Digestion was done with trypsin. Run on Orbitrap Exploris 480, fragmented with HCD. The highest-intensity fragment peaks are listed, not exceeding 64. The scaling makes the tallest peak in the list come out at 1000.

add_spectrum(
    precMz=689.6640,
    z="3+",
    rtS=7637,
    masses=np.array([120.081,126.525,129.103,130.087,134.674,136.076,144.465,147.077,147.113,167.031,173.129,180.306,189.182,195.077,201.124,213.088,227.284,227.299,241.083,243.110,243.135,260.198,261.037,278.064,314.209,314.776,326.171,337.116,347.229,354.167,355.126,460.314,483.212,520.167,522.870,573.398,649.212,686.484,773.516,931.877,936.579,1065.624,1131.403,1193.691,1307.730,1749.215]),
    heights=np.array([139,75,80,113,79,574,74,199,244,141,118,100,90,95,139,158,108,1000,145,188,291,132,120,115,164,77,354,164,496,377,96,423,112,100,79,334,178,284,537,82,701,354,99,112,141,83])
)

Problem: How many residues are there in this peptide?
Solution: A total of 17 residues.

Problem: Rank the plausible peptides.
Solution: (-17.03)-QEIEC(+45.99)QNQEYSLLLSIK 0.99

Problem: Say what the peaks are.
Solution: 936.579 [y8]; 136.076 [immonium Y]; 773.516 [y7]; 347.229 [y3]; 460.314 [y4]; 354.167 [b3]; 326.171 [a3]; 1065.624 [y9]; 573.398 [y5]; 243.135 [EI internal]; 686.484 [y6]; 147.113 [y1]; 243.110 [QN internal]; 314.209 [SLL internal]; 213.088 [a2]; 241.083 [b2]; 1307.730 [y11]; 201.124 [SL internal]; 260.198 [y2]; 173.129 [SL-CO internal]; 278.064 [C(+45.99)Q internal]; 130.087 [y1-NH3]; 1193.691 [y10]; 483.212 [b4]; 520.167 [C(+45.99)QNQ internal]; 1131.403 [b9]; 129.103 [y1-H2O]

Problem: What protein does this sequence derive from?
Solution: Keratin, type I cytoskeletal 9 (KRT9, P35527, Homo sapiens), residues 428 to 444.

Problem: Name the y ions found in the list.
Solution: y1, y2, y3, y4, y5, y6, y7, y8, y9, y10 and y11.

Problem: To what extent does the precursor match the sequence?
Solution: We calculate m/z 689.6640, so the error is +0.1 ppm.